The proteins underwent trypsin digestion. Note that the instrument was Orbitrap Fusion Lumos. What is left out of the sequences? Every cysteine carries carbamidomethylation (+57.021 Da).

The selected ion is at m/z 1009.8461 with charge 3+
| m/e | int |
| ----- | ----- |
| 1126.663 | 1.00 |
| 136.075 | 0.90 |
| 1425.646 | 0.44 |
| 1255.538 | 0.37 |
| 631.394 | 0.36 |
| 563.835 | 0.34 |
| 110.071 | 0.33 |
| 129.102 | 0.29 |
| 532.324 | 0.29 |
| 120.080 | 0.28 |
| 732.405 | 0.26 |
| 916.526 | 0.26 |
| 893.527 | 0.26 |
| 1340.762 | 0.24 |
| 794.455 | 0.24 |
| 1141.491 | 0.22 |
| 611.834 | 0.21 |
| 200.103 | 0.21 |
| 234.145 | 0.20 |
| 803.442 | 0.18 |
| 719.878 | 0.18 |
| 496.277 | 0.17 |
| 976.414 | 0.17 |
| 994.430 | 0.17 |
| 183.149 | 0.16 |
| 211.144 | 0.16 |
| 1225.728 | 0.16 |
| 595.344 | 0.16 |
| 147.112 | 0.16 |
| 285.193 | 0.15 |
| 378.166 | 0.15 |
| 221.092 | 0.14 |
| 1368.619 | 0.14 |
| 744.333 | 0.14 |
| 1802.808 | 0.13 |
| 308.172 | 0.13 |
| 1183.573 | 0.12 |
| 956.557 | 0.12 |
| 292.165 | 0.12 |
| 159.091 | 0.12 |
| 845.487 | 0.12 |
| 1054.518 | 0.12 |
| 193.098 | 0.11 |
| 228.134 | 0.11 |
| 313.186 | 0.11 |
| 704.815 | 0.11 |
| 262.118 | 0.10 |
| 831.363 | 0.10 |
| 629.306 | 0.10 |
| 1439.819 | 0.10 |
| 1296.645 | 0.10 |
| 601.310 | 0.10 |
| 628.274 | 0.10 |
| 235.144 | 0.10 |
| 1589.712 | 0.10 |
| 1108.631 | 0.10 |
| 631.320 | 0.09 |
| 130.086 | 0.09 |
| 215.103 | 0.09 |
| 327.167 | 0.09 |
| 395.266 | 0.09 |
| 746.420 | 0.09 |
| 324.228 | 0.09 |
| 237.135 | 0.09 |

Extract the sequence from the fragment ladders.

With a charge of 3+, the precursor at m/z 1009.8461 amounts to 3026.516 Da as a neutral molecule.

y series (read from the C-terminus; start 19.018, water plus a proton):
y1 147.112: +128.094 = K
y2 234.145: +87.033 = S
y4 496.277: +262.132 = maybe V + Y; order not shown
y5 595.344: +99.067 = V
y6 732.405: +137.061 = H
y7 803.442: +71.037 = A
y8 916.526: +113.084 = L/I
y10 1126.663: +210.137 = maybe L/I + P; order not shown
y11 1225.728: +99.065 = V
y12 1340.762: +115.034 = D
y13 1439.819: +99.057 = V
From the last y ion up to MH+: 1587.70 = an open gap

The b-ion series, read from the N-terminus, with a start of 1.007 (one proton):
b(n) 629.306: +628.299 = an open gap
b(n) 744.333: +115.027 = D
b(n) 831.363: +87.030 = S
b(n) 994.430: +163.067 = Y
b(n) 1141.491: +147.061 = F
b(n) 1255.538: +114.047 = N
b(n) 1368.619: +113.081 = L/I
b(n) 1425.646: +57.027 = G
b(n) 1802.808: +377.162 = an open gap

Between the cleavages of b 1425.646 and y 1439.819, by the precursor mass: 163.07 = Y

These singly charged ions give only part of the sequence: <gap 628.299>DSYFNLGYVDV<gap 210.137>LAHV<gap 262.132>SK. L = Leu or Ile.

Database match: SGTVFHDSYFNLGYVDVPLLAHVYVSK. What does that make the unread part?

SGTVFH accounts for the 628.299 gap (calc. 628.297).
PL accounts for the 210.137 gap (calc. 210.137).
YV accounts for the 262.132 gap (calc. 262.132).
Calculated mass 3026.518 Da; observed 3026.516 Da.

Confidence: firm
Labelled peaks: immonium H (110.071), immonium F (120.080), y1-H2O (129.102), y1-NH3 (130.086), immonium Y (136.075), y1 (147.112), internal-PL-CO (183.149), internal-GY-CO (193.098), internal-PL (211.144), internal-VD (215.103), internal-GY (221.092), internal-NL (228.134), y2 (234.145), internal-HV (237.135), internal-FN (262.118), internal-AHV (308.172), internal-PLL (324.228), b4-H2O (327.167), internal-YVD (378.166), internal-PLLA (395.266), y4 (496.277), internal-PLLAH (532.324), y10²⁺ (563.835), y5 (595.344), a6 (601.310), b11²⁺ (628.274), b6 (629.306), internal-PLLAHV (631.394), b13-NH3²⁺ (704.815), y6 (732.405), b7 (744.333), y7 (803.442), b8 (831.363), y8 (916.526), b9-H2O (976.414), b9 (994.430), y10 (1126.663), b10 (1141.491), y11 (1225.728), b11 (1255.538), y12 (1340.762), b12 (1368.619), b13 (1425.646), y13 (1439.819), b16 (1802.808)
Probable co-eluting peptide: GAAIYKPAALHEFSLYLEGEWYSLTAK (3+, m/z 1010.18): b3 (200.103), b4 (313.186), b10 (956.557), y9 (1054.518), y11 (1296.645)